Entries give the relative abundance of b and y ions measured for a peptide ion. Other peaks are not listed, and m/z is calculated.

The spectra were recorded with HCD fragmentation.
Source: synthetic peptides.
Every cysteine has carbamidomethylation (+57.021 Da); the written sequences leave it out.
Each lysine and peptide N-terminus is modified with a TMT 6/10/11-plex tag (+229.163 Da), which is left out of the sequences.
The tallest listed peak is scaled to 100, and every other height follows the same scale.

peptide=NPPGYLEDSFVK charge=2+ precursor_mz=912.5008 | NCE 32
344.213 68% [b1] / 376.276 26% [y1] / 441.266 11% [b2] / 475.344 8% [y2] / 595.340 3% [b4] / 622.413 5% [y3] /
692.372 10% [y10^2] / 709.445 28% [y4] / 740.898 100% [y11^2] / 758.403 5% [b5] / 824.472 8% [y5] / 871.488 3% [b6] /
953.514 8% [y6] / 1000.530 2% [b7] / 1066.598 7% [y7] / 1115.557 13% [b8] / 1202.589 3% [b9] / 1229.661 3% [y8] /
1286.683 9% [y9] / 1349.657 3% [b10] / 1383.736 14% [y10] / 1448.726 4% [b11] / 1480.788 38% [y11]

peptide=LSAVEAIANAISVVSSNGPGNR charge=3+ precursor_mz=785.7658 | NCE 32
175.119 8% [y1] / 443.236 15% [y4] / 444.220 4% [y9^2] / 500.258 23% [y5] / 600.392 11% [b4] / 614.300 15% [y6] /
701.333 26% [y7] / 729.434 28% [b5] / 788.365 74% [y8] / 800.472 94% [b6] / 887.433 89% [y9] / 913.556 49% [b7] /
984.593 30% [b8] / 986.501 26% [y10] / 1073.533 100% [y11] / 1098.636 11% [b9] / 1169.673 26% [b10] / 1186.617 32% [y12] /
1257.655 8% [y13] / 1282.757 6% [b11] / 1371.698 8% [y14]

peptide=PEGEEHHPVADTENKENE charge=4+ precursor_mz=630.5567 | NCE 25
148.060 14% [y1] / 262.103 21% [y2] / 391.146 5% [y3] / 431.727 3% [y5^2] / 438.221 3% [b10^3] / 476.563 7% [b11^3] /
510.246 13% [b12^3] / 523.249 16% [b7^2] / 553.260 21% [b13^3] / 591.274 15% [b14^3] / 621.309 10% [b9^2] / 656.828 6% [b10^2] /
710.360 74% [b15^3] / 714.341 20% [b11^2] / 753.375 100% [b16^3] / 764.865 19% [b12^2] / 791.389 26% [b17^3] / 829.386 33% [b13^2] /
862.447 9% [y5] / 886.408 4% [b14^2]

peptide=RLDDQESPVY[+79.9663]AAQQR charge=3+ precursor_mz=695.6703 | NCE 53
175.119 44% [y1] / 193.639 24% [b1^2] / 250.181 2% [b2^2] / 303.178 13% [y2] / 307.695 82% [b3^2] / 365.208 100% [b4^2] /
386.271 15% [b1] / 429.238 14% [b5^2] / 431.236 10% [y3] / 493.759 12% [b6^2] / 499.355 4% [b2] / 502.273 11% [y4] /
537.275 7% [b7^2] / 573.310 15% [y5] / 585.801 3% [b8^2] / 614.382 15% [b3] / 635.335 3% [b9^2] / 729.409 32% [b4] /
816.340 7% [y6] / 857.468 4% [b5] / 915.408 4% [y7] / 986.510 2% [b6] / 1012.461 2% [y8] / 1073.542 2% [b7]

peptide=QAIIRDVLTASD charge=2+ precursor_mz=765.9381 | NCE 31
134.045 3% [y1] / 221.077 24% [y2] / 292.114 6% [y3] / 358.229 29% [b1] / 393.162 7% [y4] / 429.266 12% [b2] /
463.785 66% [b6^2] / 506.246 4% [y5] / 513.319 14% [b7^2] / 542.350 17% [b3] / 569.861 33% [b8^2] / 620.385 56% [b9^2] /
655.434 14% [b4] / 655.903 84% [b10^2] / 699.419 100% [b11^2] / 876.442 6% [y8] / 926.562 6% [b6] / 989.526 8% [y9] /
1025.630 3% [b7] / 1102.610 6% [y10] / 1138.715 9% [b8] / 1173.647 24% [y11] / 1239.762 7% [b9] / 1310.799 4% [b10]

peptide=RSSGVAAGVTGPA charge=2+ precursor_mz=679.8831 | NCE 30
187.108 100% [y2] / 244.129 45% [y3] / 345.177 24% [y4] / 386.271 3% [b1] / 394.235 3% [b6^2] / 429.753 5% [b7^2] /
444.245 2% [y5] / 458.264 20% [b8^2] / 501.267 3% [y6] / 507.798 32% [b9^2] / 558.322 43% [b10^2] / 560.335 1% [b3] /
572.304 2% [y7] / 586.833 58% [b11^2] / 635.359 16% [b12^2] / 643.341 2% [y8] / 716.425 5% [b5] / 787.462 5% [b6] /
858.500 7% [b7] / 915.521 10% [b8] / 1014.589 26% [b9] / 1115.637 19% [b10] / 1172.658 23% [b11]

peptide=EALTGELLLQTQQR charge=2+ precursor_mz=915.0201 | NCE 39
175.119 43% [y1] / 303.178 10% [y2] / 359.213 100% [b1] / 430.250 75% [b2] / 532.284 7% [y4] / 543.334 33% [b3] /
644.382 15% [b4] / 660.342 7% [y5] / 701.403 10% [b5] / 773.426 8% [y6] / 830.446 40% [b6] / 886.510 7% [y7] /
943.530 32% [b7] / 999.595 7% [y8] / 1056.614 12% [b8] / 1128.637 3% [y9] / 1169.698 8% [b9] / 1185.659 12% [y10] /
1286.706 7% [y11] / 1297.756 3% [b10] / 1654.921 3% [b13]